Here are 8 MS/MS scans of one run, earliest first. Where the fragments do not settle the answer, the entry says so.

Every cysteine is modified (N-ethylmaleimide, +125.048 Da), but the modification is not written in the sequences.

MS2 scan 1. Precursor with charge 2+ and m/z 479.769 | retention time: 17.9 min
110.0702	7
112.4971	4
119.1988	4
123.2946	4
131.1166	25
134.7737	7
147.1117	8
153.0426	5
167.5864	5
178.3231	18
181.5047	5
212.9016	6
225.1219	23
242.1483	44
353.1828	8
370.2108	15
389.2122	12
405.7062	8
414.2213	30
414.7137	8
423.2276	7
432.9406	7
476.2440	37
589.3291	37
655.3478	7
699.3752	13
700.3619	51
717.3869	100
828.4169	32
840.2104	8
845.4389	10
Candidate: LQQLSGGQK (confident, 99%)
Ion assignments: y1 +K = 147.1117, y4 +GGQ = 389.2122, y5 +S = 476.2440, y6 +L = 589.3291, y7 +Q = 717.3869, y8 +Q = 845.4389, y8++ = 423.2276, b2 +LQ = 242.1483, b3 +Q = 370.2108, y7-H2O = 699.3752, y7-NH3 = 700.3619, y8-NH3 = 828.4169, y8-H2O++ = 414.2213, y8-NH3++ = 414.7137, b2-NH3 = 225.1219, b3-NH3 = 353.1828

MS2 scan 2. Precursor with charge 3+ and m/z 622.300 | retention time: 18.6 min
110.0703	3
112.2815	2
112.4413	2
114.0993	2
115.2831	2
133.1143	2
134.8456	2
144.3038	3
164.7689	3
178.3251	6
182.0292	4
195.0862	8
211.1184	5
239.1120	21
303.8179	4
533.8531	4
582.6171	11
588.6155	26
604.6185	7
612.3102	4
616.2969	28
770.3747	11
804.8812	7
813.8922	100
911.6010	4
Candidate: THSNTTAASSSFSSPARR (tentative, 60%)
Ion assignments: y12++ = 612.3102, y15++ +NTT = 770.3747, y16++ +S = 813.8922, y17+++ +H = 588.6155, b2 +TH = 239.1120, y16-H2O++ = 804.8812, a2 = 211.1184, p-H2O+++ = 616.2969, imm. H = 110.0703

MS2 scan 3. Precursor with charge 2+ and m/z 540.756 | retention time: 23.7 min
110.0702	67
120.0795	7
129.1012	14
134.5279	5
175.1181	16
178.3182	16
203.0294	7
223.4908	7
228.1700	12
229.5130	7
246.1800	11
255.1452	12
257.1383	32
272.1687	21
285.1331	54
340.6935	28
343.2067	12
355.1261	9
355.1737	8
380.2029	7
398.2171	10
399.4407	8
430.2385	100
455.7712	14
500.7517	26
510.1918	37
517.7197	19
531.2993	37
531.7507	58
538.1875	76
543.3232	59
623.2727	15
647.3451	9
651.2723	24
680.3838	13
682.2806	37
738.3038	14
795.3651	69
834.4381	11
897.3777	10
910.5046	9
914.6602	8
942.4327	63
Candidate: (-17.03)-QSSDHISAPR (confident, 99%)
Ion assignments: y1 +R = 175.1181, y2 +P = 272.1687, y3 +A = 343.2067, y4 +S = 430.2385, y5 +I = 543.3232, y6 +H = 680.3838, y6++ = 340.6935, b5 = 538.1875, b6 +I = 651.2723, b7 +S = 738.3038, y2-NH3 = 255.1452, a5 = 510.1918, a6 = 623.2727, p-H2O++ = 531.7507, imm. H = 110.0702

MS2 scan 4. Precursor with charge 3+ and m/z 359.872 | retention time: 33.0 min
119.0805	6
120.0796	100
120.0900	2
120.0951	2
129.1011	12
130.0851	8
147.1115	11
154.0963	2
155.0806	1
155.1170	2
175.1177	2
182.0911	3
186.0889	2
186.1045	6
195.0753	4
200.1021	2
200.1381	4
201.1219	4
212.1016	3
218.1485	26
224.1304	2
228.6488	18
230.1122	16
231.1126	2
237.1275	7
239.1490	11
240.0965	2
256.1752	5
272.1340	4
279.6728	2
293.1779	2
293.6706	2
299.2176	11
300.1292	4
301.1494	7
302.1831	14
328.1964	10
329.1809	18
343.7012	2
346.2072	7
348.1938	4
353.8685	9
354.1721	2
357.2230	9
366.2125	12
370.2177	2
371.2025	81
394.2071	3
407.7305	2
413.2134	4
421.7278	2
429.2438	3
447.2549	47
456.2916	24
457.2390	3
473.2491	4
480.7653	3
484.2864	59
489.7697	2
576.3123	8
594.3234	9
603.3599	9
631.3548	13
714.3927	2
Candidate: VRDLFTQAK (confident, 99%)
Ion assignments: y1 +K = 147.1115, y2 +A = 218.1485, y3 +Q = 346.2072, y4 +T = 447.2549, y4++ = 224.1304, y5 +F = 594.3234, y8++ +RDL = 489.7697, b2 +VR = 256.1752, b3 +D = 371.2025, b3++ = 186.1045, b4 +L = 484.2864, b5 +F = 631.3548, y1-H2O = 129.1011, y1-NH3 = 130.0851, y2-H2O = 200.1381, y2-NH3 = 201.1219, y3-H2O = 328.1964, y3-NH3 = 329.1809, y4-H2O = 429.2438, y5-H2O = 576.3123, y8-H2O++ = 480.7653, b2-NH3 = 239.1490, b2-NH3++ = 120.0796, b3-NH3 = 354.1721, b6-H2O = 714.3927, b7-H2O++ = 421.7278, a4 = 456.2916, a5 = 603.3599, p-H2O+++ = 353.8685, internal QA = 200.1021, internal TQ-H2O = 212.1016, internal TQ = 230.1122, internal RD = 272.1340, internal TQA = 301.1494

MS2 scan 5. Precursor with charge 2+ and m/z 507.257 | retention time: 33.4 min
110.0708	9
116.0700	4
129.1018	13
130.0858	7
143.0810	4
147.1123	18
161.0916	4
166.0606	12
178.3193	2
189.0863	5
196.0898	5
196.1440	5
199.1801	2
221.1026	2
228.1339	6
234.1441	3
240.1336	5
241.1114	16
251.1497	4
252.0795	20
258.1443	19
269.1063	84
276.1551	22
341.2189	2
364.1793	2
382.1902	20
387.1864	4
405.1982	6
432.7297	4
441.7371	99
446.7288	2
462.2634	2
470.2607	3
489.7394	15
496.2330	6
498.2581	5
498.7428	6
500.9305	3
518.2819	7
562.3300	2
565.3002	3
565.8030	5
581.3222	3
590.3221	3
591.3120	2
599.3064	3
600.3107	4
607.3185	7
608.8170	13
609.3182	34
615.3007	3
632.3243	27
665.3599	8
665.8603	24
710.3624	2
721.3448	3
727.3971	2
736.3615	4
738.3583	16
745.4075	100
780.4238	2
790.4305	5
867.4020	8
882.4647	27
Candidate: MHLNLEEK (confident, 99%)
Ion assignments: y1 +K = 147.1123, y2 +E = 276.1551, y3 +E = 405.1982, y4 +L = 518.2819, y5 +N = 632.3243, y6 +L = 745.4075, y7 +H = 882.4647, y7++ = 441.7371, b2 +MH = 269.1063, b3 +L = 382.1902, b4 +N = 496.2330, b5 +L = 609.3182, b6 +E = 738.3583, b7 +E = 867.4020, y1-H2O = 129.1018, y1-NH3 = 130.0858, y2-H2O = 258.1443, y3-H2O = 387.1864, y5-NH3 = 615.3007, y6-H2O = 727.3971, y7-H2O++ = 432.7297, b3-H2O = 364.1793, b5-H2O = 591.3120, a2 = 241.1114, a5 = 581.3222, a6 = 710.3624, p-NH3++ = 498.7428, internal LN = 228.1339, internal HL = 251.1497, internal LNL = 341.2189, internal LNLE = 470.2607, imm. H = 110.0708

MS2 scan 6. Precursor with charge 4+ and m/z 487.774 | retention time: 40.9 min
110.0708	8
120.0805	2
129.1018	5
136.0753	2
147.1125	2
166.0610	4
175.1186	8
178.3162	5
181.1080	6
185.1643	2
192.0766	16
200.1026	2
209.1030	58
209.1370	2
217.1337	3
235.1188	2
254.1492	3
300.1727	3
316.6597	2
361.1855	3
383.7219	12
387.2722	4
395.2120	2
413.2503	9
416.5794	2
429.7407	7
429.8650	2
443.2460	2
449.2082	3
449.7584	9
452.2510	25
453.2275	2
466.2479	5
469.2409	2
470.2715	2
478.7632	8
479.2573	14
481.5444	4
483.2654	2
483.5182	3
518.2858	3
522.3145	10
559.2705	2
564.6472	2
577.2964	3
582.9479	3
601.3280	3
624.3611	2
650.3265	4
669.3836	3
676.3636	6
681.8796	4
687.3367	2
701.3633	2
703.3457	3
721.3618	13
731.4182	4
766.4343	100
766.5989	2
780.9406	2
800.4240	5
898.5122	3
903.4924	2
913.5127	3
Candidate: KQMVVDVLHPTRPNVSK (fairly confident, 90%)
Ion assignments: y1 +K = 147.1125, y8 = 898.5122, y8++ = 449.7584, y8+++ = 300.1727, y9++ +H = 518.2858, y11++ +VL = 624.3611, y11+++ = 416.5794, y12++ +D = 681.8796, y13++ +V = 731.4182, y14++ +V = 780.9406, y15+++ +M = 564.6472, b6 = 701.3633, b7 +V = 800.4240, b8 +L = 913.5127, b16+++ = 601.3280, y1-H2O = 129.1018, b2-H2O++ = 120.0805, p-H2O++++ = 483.2654, p-NH3++++ = 483.5182, imm. H = 110.0708

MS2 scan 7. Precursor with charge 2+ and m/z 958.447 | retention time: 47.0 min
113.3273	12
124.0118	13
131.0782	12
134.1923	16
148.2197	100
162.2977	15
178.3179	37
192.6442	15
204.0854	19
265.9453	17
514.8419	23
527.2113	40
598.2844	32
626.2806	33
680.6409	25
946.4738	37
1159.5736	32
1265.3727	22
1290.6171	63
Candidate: (-17.03)-QTEQGVMGGVTSAQGAGQAR (tentative, 60%)
Ion assignments: y10 = 946.4738, y14 = 1290.6171, b5 = 527.2113, b6 +V = 626.2806, a6 = 598.2844

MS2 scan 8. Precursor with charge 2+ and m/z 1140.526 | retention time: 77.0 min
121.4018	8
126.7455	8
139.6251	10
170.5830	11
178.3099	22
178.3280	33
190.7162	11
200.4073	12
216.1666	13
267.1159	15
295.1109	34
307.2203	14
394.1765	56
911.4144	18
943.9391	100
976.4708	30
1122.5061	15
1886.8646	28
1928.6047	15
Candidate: M(+15.99)FVPLGLGDDQDPDGPQTAYK (tentative, 60%)
Ion assignments: y9 = 976.4708, y18 = 1886.8646, y18++ = 943.9391, b2 +M(+15.99)F = 295.1109, b3 +V = 394.1765, a2 = 267.1159

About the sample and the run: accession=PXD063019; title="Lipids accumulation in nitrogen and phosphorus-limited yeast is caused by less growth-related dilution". The study's record names Yarrowia lipolytica and Rhodotorula toruloides. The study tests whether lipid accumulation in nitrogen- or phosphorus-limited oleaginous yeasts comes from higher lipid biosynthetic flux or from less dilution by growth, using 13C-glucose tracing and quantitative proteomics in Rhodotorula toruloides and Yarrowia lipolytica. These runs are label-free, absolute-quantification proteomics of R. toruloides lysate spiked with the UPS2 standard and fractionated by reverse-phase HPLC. Sample details: strain: IFO0880; material: cells; method: label-free data-dependent acquisition, Orbitrap Fusion Lumos. Cleaved with trypsin. The fragmentation method was HCD.